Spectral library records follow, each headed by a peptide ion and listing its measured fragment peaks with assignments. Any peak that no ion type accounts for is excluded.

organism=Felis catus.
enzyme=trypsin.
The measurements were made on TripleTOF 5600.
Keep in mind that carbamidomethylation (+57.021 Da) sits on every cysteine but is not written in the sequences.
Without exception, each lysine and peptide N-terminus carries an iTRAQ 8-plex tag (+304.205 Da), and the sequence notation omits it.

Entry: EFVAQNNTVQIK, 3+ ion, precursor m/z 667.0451
	434.2527 / 81.9 (b1)
	451.3158 / 100.0 (y1)
	553.3239 / 36.0 (a2)
	564.3977 / 28.3 (y2)
	652.3849 / 19.4 (a3)
	680.3793 / 50.1 (b3)
	751.4213 / 53.0 (b4)
	879.4856 / 40.8 (b5)
How sure: 99%

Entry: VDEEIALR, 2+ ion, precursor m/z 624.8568
	175.1188 / 16.7 (y1)
	271.1726 / 3.6 (y2-NH3)
	359.2443 / 4.4 (y3)
	374.1177 / 4.2 (int(DEE))
	376.2848 / 3.6 (a1)
	404.2761 / 12.1 (b1)
	472.3280 / 13.6 (y4)
	519.3000 / 14.1 (b2)
	601.3621 / 7.1 (y5)
	648.3577 / 3.7 (b3)
	730.4028 / 28.7 (y6)
	777.3856 / 22.0 (b4)
	845.4376 / 18.4 (y7)
	890.4834 / 6.1 (b5)
	961.5237 / 8.5 (b6)
	1248.7108 / 100.0 (precursor)
How sure: 99%